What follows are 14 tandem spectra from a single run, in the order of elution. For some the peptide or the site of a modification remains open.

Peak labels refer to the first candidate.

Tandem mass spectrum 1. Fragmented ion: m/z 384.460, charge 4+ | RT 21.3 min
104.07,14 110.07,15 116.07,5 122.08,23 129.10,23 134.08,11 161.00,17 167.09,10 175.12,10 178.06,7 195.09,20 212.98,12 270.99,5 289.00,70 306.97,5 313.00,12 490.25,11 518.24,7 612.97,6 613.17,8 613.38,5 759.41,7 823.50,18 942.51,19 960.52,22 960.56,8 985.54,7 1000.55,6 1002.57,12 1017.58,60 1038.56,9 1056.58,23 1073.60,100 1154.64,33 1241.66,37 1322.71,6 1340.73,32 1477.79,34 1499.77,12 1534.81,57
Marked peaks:
mz,ion
175.12,y1+
823.50,y7+
960.56,y8+
1017.58,y9+
1154.64,y10+
1241.66,y11+
1340.73,y12+
1477.79,y13+
195.09,b2+
518.24,b5+
1000.55,y9-NH3+
1322.71,y12-H2O+
167.09,a2+
490.25,a5+
1534.81,prec+
110.07,immonium H
Putative peptide: GHVSHGHGRIGKHR - high

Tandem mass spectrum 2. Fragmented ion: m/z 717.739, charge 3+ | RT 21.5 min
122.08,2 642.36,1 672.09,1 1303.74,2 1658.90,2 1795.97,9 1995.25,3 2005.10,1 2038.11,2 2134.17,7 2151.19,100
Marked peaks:
mz,ion
1658.90,y13+
1795.97,y14+
2038.11,y16+
2151.19,prec+
Putative peptide: LNKHEENLKTKKQQRKE - low

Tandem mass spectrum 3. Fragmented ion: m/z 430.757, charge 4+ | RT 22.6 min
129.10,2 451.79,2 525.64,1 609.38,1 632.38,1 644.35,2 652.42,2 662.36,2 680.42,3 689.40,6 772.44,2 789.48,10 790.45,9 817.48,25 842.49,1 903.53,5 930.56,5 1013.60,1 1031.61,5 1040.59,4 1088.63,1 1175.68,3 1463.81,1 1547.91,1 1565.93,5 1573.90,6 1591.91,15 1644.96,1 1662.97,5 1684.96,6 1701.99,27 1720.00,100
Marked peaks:
mz,ion
632.38,y5+
689.40,y6+
790.45,y7+
903.53,y8+
1040.59,y9+
1565.93,y14+
1662.97,y15+
609.38,b6+
680.42,b7+
817.48,b8+
930.56,b9+
1031.61,b10+
1088.63,b11+
1573.90,b15+
129.10,y1-H2O+
772.44,y7-H2O+
1547.91,y14-H2O+
1644.96,y15-H2O+
1013.60,b10-H2O+
652.42,a7+
789.48,a8+
1720.00,prec+
Putative peptide: GPKRVAAHITGSNRKK - high

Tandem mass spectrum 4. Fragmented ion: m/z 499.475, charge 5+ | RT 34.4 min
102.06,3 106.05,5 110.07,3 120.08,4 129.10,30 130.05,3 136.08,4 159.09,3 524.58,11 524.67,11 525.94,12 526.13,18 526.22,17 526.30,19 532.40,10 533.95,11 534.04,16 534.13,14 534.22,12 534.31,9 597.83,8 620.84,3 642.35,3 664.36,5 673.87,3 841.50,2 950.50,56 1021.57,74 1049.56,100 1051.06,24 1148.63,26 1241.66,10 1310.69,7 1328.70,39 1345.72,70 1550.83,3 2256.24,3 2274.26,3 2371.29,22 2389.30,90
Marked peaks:
mz,ion
106.05,y1+
1345.72,y13+
950.50,b7+
1049.56,b8+
1148.63,b9+
673.87,b11++
1550.83,b13+
2274.26,b20+
664.36,y13-H2O++
1021.57,y19-H2O++
2256.24,b20-H2O+
2371.29,b21-NH3+
120.08,immonium F
136.08,immonium Y
Putative peptide: YNRRFVNVVPTFGKKKGPNANS - fairly high

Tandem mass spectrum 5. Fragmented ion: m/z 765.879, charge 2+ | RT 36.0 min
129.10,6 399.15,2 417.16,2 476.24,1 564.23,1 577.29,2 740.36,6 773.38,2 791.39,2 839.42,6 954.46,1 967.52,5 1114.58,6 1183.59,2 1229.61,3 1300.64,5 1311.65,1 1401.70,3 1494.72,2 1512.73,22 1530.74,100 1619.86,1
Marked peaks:
mz,ion
476.24,y6+
577.29,y7+
740.36,y8+
839.42,y9+
967.52,y10+
1114.58,y11+
1229.61,y12+
1300.64,y13+
1401.70,y14+
417.16,b4+
564.23,b5+
791.39,b7+
954.46,b8+
1183.59,b10+
1311.65,b12+
399.15,b4-H2O+
773.38,b7-H2O+
1530.74,prec+
Putative peptide: ETADFKVYTKGAGSG - high

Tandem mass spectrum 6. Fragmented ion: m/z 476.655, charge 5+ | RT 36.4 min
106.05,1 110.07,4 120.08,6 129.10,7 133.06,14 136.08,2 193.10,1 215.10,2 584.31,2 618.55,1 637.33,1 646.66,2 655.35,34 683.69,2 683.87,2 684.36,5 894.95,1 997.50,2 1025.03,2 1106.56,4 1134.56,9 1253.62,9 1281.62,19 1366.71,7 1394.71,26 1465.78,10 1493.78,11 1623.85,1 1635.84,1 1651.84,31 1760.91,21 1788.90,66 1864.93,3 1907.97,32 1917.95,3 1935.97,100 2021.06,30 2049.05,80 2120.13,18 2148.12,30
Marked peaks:
mz,ion
133.06,y1+
655.35,b6+
1651.84,b13+
1788.90,b14+
894.95,b14++
1935.97,b15+
2049.05,b16+
1025.03,b16++
683.69,b16+++
2148.12,b17+
215.10,y2-NH3+
1917.95,b15-H2O+
1623.85,a13+
1760.91,a14+
1907.97,a15+
2021.06,a16+
2120.13,a17+
584.31,internal PSRKD
110.07,immonium H
120.08,immonium F
136.08,immonium Y
Putative peptide: APSRKDPKYREWHHFLVVN - fairly high

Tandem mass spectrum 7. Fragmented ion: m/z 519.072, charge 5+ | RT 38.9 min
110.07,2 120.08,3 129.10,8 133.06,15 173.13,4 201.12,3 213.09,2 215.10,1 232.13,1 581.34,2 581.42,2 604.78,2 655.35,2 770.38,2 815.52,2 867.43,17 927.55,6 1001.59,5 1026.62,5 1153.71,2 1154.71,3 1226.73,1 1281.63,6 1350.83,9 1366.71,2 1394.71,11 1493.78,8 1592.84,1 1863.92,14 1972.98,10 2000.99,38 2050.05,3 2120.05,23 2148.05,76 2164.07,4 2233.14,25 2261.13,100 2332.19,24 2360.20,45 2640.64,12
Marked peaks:
mz,ion
133.06,y1+
232.13,y2+
213.09,b2+
867.43,b8+
1863.92,b15+
2000.99,b16+
2148.05,b17+
2261.13,b18+
2360.20,b19+
215.10,y2-NH3+
1394.71,b12-NH3+
1972.98,a16+
2120.05,a17+
2233.14,a18+
2332.19,a19+
110.07,immonium H
120.08,immonium F
Putative peptide: PDAPSRKDPKYREWHHFLVVN - fairly high

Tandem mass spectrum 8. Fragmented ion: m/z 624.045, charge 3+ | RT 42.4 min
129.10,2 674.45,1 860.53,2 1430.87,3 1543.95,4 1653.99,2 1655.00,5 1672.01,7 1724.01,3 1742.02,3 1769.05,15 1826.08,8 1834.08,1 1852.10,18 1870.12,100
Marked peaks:
mz,ion
674.45,y6+
860.53,y7+
1430.87,y12+
1543.95,y13+
1672.01,y14+
1769.05,y15+
1724.01,b15+
129.10,y1-H2O+
1653.99,y14-H2O+
1870.12,prec+
Putative peptide: TPQIKEISLWKKTGLK - fairly high

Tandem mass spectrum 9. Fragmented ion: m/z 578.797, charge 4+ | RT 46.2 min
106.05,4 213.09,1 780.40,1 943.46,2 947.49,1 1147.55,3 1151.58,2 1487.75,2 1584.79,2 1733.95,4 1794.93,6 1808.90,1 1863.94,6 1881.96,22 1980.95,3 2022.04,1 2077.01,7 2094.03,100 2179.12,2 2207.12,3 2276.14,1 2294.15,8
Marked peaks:
mz,ion
106.05,y1+
947.49,b8+
1151.58,b10+
1584.79,b13+
1794.93,b15+
1881.96,b16+
2094.03,b18+
2207.12,b19+
1863.94,b16-H2O+
2077.01,b18-NH3+
2179.12,a19+
213.09,internal PD
Putative peptide: LGDKKNYQGFYNRPLSPDLS - fairly high

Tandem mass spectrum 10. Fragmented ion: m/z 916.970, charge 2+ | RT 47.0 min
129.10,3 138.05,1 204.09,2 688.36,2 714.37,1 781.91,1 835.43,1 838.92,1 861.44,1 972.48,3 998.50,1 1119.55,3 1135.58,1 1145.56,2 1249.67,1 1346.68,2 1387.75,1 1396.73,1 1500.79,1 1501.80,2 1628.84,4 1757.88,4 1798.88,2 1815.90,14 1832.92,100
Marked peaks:
mz,ion
688.36,y6+
835.43,y7+
972.48,y8+
1119.55,y9+
1346.68,y11+
838.92,y14++
714.37,b7+
861.44,b8+
998.50,b9+
1145.56,b10+
1500.79,b13+
1628.84,b14+
1757.88,b15+
129.10,a2+
1832.92,prec+
Putative peptide: GVDSKNIFHFKINQEG - high

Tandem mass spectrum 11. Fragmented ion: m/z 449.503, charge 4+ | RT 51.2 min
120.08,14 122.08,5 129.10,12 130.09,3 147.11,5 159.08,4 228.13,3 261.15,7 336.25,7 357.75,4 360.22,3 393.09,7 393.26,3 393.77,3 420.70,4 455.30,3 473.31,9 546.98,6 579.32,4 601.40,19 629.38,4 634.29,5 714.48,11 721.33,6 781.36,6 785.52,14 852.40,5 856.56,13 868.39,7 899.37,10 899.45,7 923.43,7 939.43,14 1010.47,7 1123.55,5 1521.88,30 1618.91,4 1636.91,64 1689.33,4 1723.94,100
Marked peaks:
mz,ion
147.11,y1+
360.22,y3+
473.31,y4+
601.40,y5+
714.48,y6+
357.75,y6++
785.52,y7+
393.26,y7++
856.56,y8+
1521.88,y14+
1636.91,y15+
1723.94,y16+
159.08,b2+
634.29,b6+
939.43,b9+
1010.47,b10+
129.10,y1-H2O+
130.09,y1-NH3+
455.30,y4-H2O+
1618.91,y15-H2O+
228.13,internal IN
120.08,immonium F
Putative peptide: ASDGRFASFAAIKINVK - high

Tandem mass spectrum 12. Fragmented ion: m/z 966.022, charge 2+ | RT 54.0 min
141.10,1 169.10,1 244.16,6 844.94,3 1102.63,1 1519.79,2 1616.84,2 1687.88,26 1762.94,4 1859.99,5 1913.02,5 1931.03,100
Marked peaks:
mz,ion
244.16,y2+
1102.63,y9+
1762.94,y15+
1859.99,y16+
169.10,b2+
1687.88,b15+
141.10,a2+
1931.03,prec+
Putative peptide: APPTAYIDFARQKLDPK - fairly high

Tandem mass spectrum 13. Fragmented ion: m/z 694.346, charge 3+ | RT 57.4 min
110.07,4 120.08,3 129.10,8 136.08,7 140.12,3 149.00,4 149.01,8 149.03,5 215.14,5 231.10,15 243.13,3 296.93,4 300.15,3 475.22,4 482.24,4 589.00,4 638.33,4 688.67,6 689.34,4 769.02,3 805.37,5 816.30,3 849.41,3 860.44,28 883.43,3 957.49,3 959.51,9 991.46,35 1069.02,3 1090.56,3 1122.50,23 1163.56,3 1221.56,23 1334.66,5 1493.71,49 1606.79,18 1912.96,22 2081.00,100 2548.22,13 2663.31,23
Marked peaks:
mz,ion
860.44,y7+
959.51,y8+
1090.56,y9+
1493.71,y12+
1606.79,y13+
475.22,b4+
991.46,b8+
1122.50,b9+
1221.56,b10+
1334.66,b11+
688.67,prec-NH3+++
2081.00,prec+
215.14,internal IT
243.13,internal IE
110.07,immonium H
136.08,immonium Y
Putative peptide: (pyro)-QSYLIHEHMVITDRIEN - fairly high

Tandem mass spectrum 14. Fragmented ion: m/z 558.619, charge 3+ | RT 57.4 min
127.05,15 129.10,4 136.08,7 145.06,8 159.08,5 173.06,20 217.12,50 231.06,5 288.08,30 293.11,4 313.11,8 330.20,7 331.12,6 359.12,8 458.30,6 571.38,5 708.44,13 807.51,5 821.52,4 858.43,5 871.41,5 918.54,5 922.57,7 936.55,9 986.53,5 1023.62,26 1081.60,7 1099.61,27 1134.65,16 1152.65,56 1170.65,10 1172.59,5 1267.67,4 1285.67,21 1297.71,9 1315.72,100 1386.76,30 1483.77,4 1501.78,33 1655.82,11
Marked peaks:
mz,ion
217.12,y2+
330.20,y3+
458.30,y4+
571.38,y5+
708.44,y6+
821.52,y7+
922.57,y8+
1023.62,y9+
1152.65,y10+
1315.72,y11+
1386.76,y12+
1501.78,y13+
173.06,b2+
288.08,b3+
359.12,b4+
1134.65,y10-H2O+
1297.71,y11-H2O+
1483.77,y13-H2O+
145.06,a2+
331.12,a4+
231.06,internal DD
293.11,internal YE
136.08,immonium Y
Putative peptide: GDDAYETTLHIKLPT - high

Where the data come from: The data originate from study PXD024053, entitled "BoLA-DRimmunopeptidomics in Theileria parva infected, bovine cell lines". Sample: Bos taurus. Immunopeptidomics of Theileria parva-infected bovine lymphocyte cell lines with defined BoLA genotypes, to identify parasite peptides presented by BoLA-I and BoLA-DR as candidate T-cell antigens. These runs hold BoLA-DR (ILA-21) eluted peptides from individual cell lines, split into pooled odd and even HPLC fractions. Digestion enzyme: none used.